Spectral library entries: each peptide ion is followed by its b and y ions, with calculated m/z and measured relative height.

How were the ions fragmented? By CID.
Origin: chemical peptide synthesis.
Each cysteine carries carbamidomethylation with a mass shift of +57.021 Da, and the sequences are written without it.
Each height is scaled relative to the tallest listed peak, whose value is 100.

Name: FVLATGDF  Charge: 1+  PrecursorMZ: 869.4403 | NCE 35
247.144 (3) (b2)
281.113 (6) (y2)
338.135 (3) (y3)
360.228 (16) (b3)
431.265 (30) (b4)
439.182 (32) (y4)
510.219 (51) (y5)
532.313 (36) (b5)
589.334 (22) (b6)
623.304 (70) (y6)
704.361 (100) (b7)
722.372 (2) (y7)

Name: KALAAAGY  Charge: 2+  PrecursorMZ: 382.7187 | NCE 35
182.081 (59) (y1)
192.634 (7) (b4(2+))
200.139 (5) (b2)
239.103 (77) (y2)
263.671 (1) (b6(2+))
292.182 (6) (b7(2+))
310.140 (44) (y3)
313.223 (21) (b3)
452.214 (24) (y5)
455.298 (58) (b5)
526.335 (80) (b6)
565.298 (8) (y6)
583.356 (100) (b7)

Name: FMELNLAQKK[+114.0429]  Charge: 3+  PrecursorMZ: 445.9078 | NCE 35
259.158 (4) (y3(2+))
261.156 (9) (y1)
279.116 (36) (b2)
294.677 (18) (y4(2+))
351.219 (10) (y5(2+))
389.251 (25) (y2)
408.159 (79) (b3)
408.240 (45) (y6(2+))
464.782 (21) (y7(2+))
517.309 (83) (y3)
521.243 (10) (b4)
529.304 (100) (y8(2+))
538.284 (2) (b9(2+))
588.346 (45) (y4)
594.824 (34) (y9(2+))
635.286 (30) (b5)
701.430 (4) (y5)
748.370 (41) (b6)
815.473 (2) (y6)

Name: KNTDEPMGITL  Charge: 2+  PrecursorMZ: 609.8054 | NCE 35
233.150 (33) (y2)
403.255 (2) (y4)
459.220 (4) (b4)
493.734 (10) (b9(2+))
534.296 (2) (y5)
544.258 (51) (b10(2+))
588.262 (29) (b5)
631.348 (29) (y6)
760.391 (3) (y7)
816.356 (10) (b7)
873.377 (5) (b8)
875.418 (2) (y8)
976.466 (1) (y9)
986.461 (100) (b9)
1087.509 (4) (b10)

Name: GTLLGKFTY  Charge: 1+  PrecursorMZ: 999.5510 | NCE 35
385.245 (10) (b4)
430.197 (3) (y3)
442.266 (10) (b5)
558.292 (17) (y4)
570.361 (18) (b6)
615.314 (23) (y5)
717.429 (92) (b7)
728.398 (12) (y6)
818.477 (100) (b8)
841.482 (11) (y7)

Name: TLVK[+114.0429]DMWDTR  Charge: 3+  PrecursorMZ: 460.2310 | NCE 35
175.119 (1) (y1)
215.139 (17) (b2)
276.167 (7) (y2)
289.140 (3) (y4(2+))
314.207 (4) (b3)
354.660 (3) (y5(2+))
391.194 (8) (y3)
401.710 (3) (b6(2+))
412.174 (1) (y6(2+))
494.750 (3) (b7(2+))
533.243 (17) (y7(2+))
552.263 (2) (b8(2+))
556.345 (1) (b4)
577.273 (9) (y4)
582.777 (100) (y8(2+))
639.319 (3) (y9(2+))
802.413 (2) (b6)
823.340 (1) (y6)

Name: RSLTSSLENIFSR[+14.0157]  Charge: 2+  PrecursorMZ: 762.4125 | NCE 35
244.140 (2) (b2)
276.167 (3) (y2)
357.224 (7) (b3)
373.214 (6) (b7(2+))
390.206 (2) (y6(2+))
423.235 (10) (y3)
437.735 (5) (b8(2+))
446.748 (1) (y7(2+))
458.272 (8) (b4)
490.264 (2) (y8(2+))
494.757 (6) (b9(2+))
533.780 (5) (y9(2+))
536.319 (11) (y4)
545.304 (10) (b5)
551.299 (11) (b10(2+))
584.304 (4) (y10(2+))
624.833 (4) (b11(2+))
632.336 (15) (b6)
640.846 (3) (y11(2+))
650.362 (69) (y5)
684.362 (9) (y12(2+))
745.420 (100) (b7)
779.405 (14) (y6)
874.463 (81) (b8)
892.489 (20) (y7)
979.521 (30) (y8)
988.506 (63) (b9)
1066.553 (27) (y9)
1101.590 (59) (b10)
1167.600 (17) (y10)
1248.658 (41) (b11)
1280.684 (23) (y11)
1335.690 (45) (b12)
1367.717 (40) (y12)